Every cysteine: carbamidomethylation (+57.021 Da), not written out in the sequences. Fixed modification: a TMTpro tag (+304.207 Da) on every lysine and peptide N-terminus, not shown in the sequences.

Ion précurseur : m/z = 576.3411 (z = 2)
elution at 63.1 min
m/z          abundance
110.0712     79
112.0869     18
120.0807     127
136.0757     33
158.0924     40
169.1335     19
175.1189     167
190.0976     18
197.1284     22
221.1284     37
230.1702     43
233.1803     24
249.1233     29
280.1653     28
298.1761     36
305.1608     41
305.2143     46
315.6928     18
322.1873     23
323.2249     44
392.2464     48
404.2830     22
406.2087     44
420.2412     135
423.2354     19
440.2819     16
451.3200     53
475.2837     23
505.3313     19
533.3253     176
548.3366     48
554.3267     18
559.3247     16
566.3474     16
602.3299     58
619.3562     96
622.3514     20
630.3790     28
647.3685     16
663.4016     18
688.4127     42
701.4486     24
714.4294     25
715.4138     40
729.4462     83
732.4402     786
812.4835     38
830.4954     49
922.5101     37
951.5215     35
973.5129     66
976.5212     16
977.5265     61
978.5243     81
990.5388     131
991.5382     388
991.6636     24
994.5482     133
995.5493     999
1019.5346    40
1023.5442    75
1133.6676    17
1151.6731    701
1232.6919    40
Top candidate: DLPVTFR (firm)
Modified residues: only the fixed ones; Calculated mass: 1150.6671 Da; Error: +0.5 ppm; Backbone bonds with an ion: 6 of 6; Taxon: Rattus norvegicus; Measured neutral mass: 1150.668 Da; Order not shown by the fragments: none
Ion assignments: 175.1189 = y1; 322.1873 = y2; 423.2354 = y3; 619.3562 = y5; 732.4402 = y6; 420.2412 = b1; 533.3253 = b2; 630.3790 = b3; 729.4462 = b4; 830.4954 = b5; 158.0924 = y1-NH3; 305.1608 = y2-NH3; 406.2087 = y3-NH3; 602.3299 = y5-NH3; 714.4294 = y6-H2O; 715.4138 = y6-NH3; 812.4835 = b5-H2O; 392.2464 = a1; 505.3313 = a2; 701.4486 = a4; 1151.6731 = p; 280.1653 = internal PVT-H2O; 298.1761 = internal PVT; 112.0869 = imm(R-NH3); 120.0807 = imm(F); 305.2143 = whole tag

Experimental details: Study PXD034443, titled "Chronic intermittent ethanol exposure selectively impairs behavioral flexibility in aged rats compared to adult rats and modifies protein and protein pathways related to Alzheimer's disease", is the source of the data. Sample origin: Rattus norvegicus. Sample details: material: hippocampus; time: aged (70 weeks old at start); tmt mix: ethanol gavage and water gavage rats; fraction: 4. Proteins were proteolysed with trypsin. Analysis was carried out on Q Exactive HF.